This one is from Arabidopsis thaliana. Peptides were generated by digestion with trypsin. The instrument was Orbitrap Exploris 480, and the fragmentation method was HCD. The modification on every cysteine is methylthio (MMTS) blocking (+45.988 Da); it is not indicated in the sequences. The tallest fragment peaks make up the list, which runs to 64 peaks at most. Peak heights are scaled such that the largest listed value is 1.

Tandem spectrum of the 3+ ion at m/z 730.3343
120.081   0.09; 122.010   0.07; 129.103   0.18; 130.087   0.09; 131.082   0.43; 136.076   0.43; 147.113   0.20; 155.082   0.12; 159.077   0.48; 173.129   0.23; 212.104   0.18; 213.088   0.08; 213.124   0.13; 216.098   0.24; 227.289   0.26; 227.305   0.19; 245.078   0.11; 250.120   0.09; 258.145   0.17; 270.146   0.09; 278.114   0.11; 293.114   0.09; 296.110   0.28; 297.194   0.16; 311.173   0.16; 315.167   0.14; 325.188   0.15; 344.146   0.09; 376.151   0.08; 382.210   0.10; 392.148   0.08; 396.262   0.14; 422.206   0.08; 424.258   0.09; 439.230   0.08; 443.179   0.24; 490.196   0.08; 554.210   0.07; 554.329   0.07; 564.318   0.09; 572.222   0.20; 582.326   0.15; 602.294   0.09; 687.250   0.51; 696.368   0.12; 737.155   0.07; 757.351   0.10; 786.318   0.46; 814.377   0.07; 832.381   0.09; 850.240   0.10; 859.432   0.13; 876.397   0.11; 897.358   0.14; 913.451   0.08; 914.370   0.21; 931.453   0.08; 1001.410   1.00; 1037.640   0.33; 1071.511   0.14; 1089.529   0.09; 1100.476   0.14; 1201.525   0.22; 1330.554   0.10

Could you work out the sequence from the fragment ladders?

For precursor m/z 730.3343 and charge 3+: neutral mass 2187.981 Da.

y series, C-terminal end first, starting from the mass of water plus a proton (19.018):
y1 147.113: +128.095 = K
y2 296.110: +148.997 = C(+45.99)
y3 443.179: +147.069 = F
y4 572.222: +129.043 = E
y5 687.250: +115.028 = D
y6 786.318: +99.068 = V
y7 914.370: +128.052 = Q
y8 1001.410: +87.040 = S
y9 1100.476: +99.066 = V
y10 1201.525: +101.049 = T
From the final y ion to the full peptide (MH+): 987.46 = an unassigned stretch

Beginning at a proton (1.007), read the b ions from the N-terminus:
b2 159.077: +158.070 = a gap that may be A + S, or G + T (this step gives no order)
b3 258.145: +99.068 = V
b4 315.167: +57.022 = G
b(n) 582.326: +267.159 = an unassigned stretch
b(n) 696.368: +114.042 = N
b(n) 859.432: +163.064 = Y
b(n) 1089.529: +230.097 = a gap that may be E + T, or M + V (this step gives no order)

From b 859.432, y 1201.525 and the neutral mass: 129.04 = E

Partial sequence: <gap 158.070>VG<gap 267.159>NYETVSQVDEFCK.

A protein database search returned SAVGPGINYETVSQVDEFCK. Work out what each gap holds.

SA weighs 158.069, for the gap of 158.070.
PGI weighs 267.158, for the gap of 267.159.
Its calculated mass is 2187.982 Da, and the precursor gives 2187.981.

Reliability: almost certain
Labelled peaks: 120.081 = immonium F | 129.103 = y1-H2O | 130.087 = y1-NH3 | 131.082 = a2 | 136.076 = immonium Y | 147.113 = y1 | 155.082 = int. GP | 159.077 = b2 | 212.104 = int. GPG | 216.098 = int. SQ | 245.078 = int. DE | 250.120 = int. NY-CO | 258.145 = b3 | 278.114 = int. NY | 293.114 = int. YE | 296.110 = y2 | 311.173 = int. VGPG | 315.167 = b4 | 325.188 = int. AVGP | 344.146 = int. VDE | 382.210 = int. PGIN | 392.148 = int. DEF | 443.179 = y3 | 554.210 = y4-H2O | 554.329 = a7 | 564.318 = b7-H2O | 572.222 = y4 | 582.326 = b7 | 687.250 = y5 | 696.368 = b8 | 786.318 = y6 | 859.432 = b9 | 897.358 = y7-NH3 | 914.370 = y7 | 1001.410 = y8 | 1071.511 = b11-H2O | 1089.529 = b11 | 1100.476 = y9 | 1201.525 = y10